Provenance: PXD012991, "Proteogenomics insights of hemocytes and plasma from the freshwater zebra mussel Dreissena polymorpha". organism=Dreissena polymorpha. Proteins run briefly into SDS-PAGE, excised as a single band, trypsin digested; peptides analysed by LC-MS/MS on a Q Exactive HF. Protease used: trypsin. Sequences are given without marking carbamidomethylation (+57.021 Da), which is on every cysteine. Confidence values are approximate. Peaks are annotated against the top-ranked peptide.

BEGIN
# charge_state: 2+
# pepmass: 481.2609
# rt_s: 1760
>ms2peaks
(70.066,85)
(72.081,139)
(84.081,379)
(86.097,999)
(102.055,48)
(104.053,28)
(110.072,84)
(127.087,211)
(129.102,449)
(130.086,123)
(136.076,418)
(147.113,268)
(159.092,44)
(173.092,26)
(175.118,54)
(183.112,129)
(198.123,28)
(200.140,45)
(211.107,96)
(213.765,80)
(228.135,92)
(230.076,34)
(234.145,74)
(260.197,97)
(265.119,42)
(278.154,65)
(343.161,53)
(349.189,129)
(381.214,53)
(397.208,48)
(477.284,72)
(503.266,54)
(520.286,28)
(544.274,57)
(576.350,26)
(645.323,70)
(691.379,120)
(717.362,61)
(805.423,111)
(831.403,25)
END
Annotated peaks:
- 147.113: y1
- 278.154: y2
- 349.189: y3
- 520.286: y4
- 228.135: b2
- 343.161: b3
- 129.102: y1-18
- 130.086: y1-17
- 503.266: y4-17
- 717.362: y6-17
- 831.403: y7-17
- 211.107: b2-17
- 200.140: a2
- 230.076: internal-ND
- 72.081: immonium V
- 84.081: immonium K-17
- 86.097: immonium L/I
- 104.053: immonium M
Suggested sequence: LNDVK(carb)AMK
Assignment confidence: medium
Other possibilities: (carb)-LNDVKAMK (very low)
Too few site-determining ions to place the modification firmly.
Source protein: F-actin cross-linking protein (DPMN_090261, A0A9D4KXE1)
Residues: 426-433
Precursor neutral mass: 960.507 Da